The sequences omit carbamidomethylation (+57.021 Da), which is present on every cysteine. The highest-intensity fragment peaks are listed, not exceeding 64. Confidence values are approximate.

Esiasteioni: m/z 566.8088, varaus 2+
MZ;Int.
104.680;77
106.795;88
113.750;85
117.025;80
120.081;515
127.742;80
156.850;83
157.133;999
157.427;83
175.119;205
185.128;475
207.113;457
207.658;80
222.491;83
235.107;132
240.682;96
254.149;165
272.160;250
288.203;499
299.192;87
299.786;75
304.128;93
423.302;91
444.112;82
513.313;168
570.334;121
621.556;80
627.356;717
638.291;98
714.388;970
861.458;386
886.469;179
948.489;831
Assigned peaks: y1 at 175.119 | y2 at 288.203 | y5 at 513.313 | y6 at 570.334 | y7 at 627.356 | y8 at 714.388 | y9 at 861.458 | y10 at 948.489 | b2 at 185.128 | b3 at 272.160 | b3-H2O at 254.149 | a2 at 157.133 | SF-CO internal at 207.113 | SF internal at 235.107 | immonium F at 120.081
Peptide candidates: {"ALSFSGGPGALR": "very strong"}
Mods: none
Molecular formula: C50H81N15O15
Cleavages seen: 8 of 11
Source protein: Keratin, type II cytoskeletal 7 (Krt7, Q9DCV7)
Taxon: Mus musculus
Peptide ends: one end was not made by the enzyme
Order taken from the database: A1-L2, P8-A10

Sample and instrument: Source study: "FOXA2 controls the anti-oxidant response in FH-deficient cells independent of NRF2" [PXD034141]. The sample comes from Mus musculus. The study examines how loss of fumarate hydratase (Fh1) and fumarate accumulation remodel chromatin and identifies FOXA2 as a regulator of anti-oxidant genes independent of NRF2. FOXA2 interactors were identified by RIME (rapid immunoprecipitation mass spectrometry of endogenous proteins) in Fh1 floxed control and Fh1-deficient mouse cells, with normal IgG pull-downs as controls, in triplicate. Conditions of this sample: strain: Fh1-/- clone 1 cell line; material: cells; genotype: Fh1 knockout; time: 48 hours culture; extract: RIME immunoprecipitation, on-bead tryptic digest. Protein cleavage by trypsin. For these measurements the instrument was Q Exactive HF and fragmentation was done by HCD.